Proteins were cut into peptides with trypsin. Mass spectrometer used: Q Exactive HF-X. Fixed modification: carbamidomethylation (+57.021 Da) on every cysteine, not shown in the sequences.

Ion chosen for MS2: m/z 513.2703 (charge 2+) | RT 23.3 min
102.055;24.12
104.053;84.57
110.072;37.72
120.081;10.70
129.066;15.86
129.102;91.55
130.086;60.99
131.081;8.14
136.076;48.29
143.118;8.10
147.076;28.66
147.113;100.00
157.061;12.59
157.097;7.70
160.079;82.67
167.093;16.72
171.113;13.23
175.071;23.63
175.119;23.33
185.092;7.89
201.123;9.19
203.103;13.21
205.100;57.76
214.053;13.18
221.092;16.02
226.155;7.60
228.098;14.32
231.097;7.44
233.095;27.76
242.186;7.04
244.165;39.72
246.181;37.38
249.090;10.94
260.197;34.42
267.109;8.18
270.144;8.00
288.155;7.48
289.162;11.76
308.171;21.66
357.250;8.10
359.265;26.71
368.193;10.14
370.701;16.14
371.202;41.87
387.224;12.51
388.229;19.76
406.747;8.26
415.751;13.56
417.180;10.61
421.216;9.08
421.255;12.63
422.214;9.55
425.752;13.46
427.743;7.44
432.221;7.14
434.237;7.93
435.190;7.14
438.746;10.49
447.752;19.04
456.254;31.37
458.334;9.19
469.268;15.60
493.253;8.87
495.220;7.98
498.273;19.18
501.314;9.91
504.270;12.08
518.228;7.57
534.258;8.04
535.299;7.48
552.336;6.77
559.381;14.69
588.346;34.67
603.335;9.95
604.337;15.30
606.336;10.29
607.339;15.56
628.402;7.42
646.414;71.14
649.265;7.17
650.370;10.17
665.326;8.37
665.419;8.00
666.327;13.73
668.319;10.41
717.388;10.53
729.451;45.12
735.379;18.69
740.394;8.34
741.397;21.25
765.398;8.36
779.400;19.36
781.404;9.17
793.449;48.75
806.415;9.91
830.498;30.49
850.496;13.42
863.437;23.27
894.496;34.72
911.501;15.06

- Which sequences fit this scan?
  MTM[+15.9949]STVVLK 99%

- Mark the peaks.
  147.11: y_1
129.10: y_1-H2O
104.05: imm M
646.41: y_6
130.09: y_1-NH3
205.10: a_2
793.45: y_7
729.45: y_7-CH4SO
894.50: y_8
260.20: y_2
830.50: y_8-CH4SO
233.10: b_2
359.27: y_3
447.75: y_8++
559.38: y_5
415.75: y_8-CH4SO++
387.22: internal STVV
504.27: parent-H2O++
438.75: y_8-H2O++
458.33: y_4
270.14: internal STV-H2O
288.16: internal STV
628.40: y_6-H2O
649.27: b_6-H2O
435.19: internal M[+15.9949]STV
242.19: y_2-H2O

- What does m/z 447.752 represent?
  Assignment for m/z 447.752: y_8++, i.e. the last 8 residues (TMSTVVLK), charge 2+.

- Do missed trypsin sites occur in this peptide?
  No missed cleavages.

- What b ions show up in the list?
  b2.

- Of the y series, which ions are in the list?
  y1, y2, y3, y4, y5, y6, y7 and y8.